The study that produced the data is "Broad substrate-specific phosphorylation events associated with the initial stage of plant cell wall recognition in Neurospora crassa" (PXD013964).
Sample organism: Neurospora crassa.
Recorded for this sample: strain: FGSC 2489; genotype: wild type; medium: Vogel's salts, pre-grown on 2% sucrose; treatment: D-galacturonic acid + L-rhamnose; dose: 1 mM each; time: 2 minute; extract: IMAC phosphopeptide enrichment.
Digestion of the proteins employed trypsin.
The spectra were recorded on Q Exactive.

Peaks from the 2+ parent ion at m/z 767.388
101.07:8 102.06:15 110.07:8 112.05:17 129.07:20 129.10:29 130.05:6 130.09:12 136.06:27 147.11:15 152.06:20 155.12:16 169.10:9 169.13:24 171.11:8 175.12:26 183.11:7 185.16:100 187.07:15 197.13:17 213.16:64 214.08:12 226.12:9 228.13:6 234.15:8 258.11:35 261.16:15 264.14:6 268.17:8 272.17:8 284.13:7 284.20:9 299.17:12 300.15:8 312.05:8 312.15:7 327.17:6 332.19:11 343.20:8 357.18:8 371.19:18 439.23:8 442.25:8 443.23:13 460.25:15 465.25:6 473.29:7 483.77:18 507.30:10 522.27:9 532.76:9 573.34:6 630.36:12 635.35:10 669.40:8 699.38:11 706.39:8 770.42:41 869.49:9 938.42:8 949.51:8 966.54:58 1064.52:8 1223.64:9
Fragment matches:
147.11: y(1) +K
261.16: y(2) +N
332.19: y(3) +A
460.25: y(4) +Q
573.34: y(5) +I
630.36: y(6) +G
1064.52: y(10)
532.76: y(10)(2+)
213.16: b(2) +LV
284.20: b(3) +A
129.10: y(1)-H2O
130.09: y(1)-NH3
443.23: y(4)-NH3
699.38: y(7)-H3PO4
770.42: y(8)-H3PO4
966.54: y(10)-H3PO4
483.77: y(10)-H3PO4(2+)
1223.64: y(13)-H3PO4
185.16: a(2)
129.07: internal AG
169.13: internal PV-CO
171.11: internal VA
187.07: internal GE
197.13: internal PV
228.13: internal VAG
258.11: internal AGE
268.17: internal PVA
284.13: internal GEP
299.17: internal GIQ
357.18: internal VAGE
101.07: imm(Q)
102.06: imm(E)
Match: LVAGEPVAS[+79.9663]GIQANK (prob. 99%)
Elemental formula: C63H109N18O24P
Calculated mass: 1532.7600 Da
Intensity explained: 66%
Bonds covered: 9 of 14
Source protein: Sporulation-specific protein 6 (NCU05972, Q7S033)
Organism: Neurospora crassa
Residues whose order the peaks leave open: L1-V2, G4-E5, P6-S9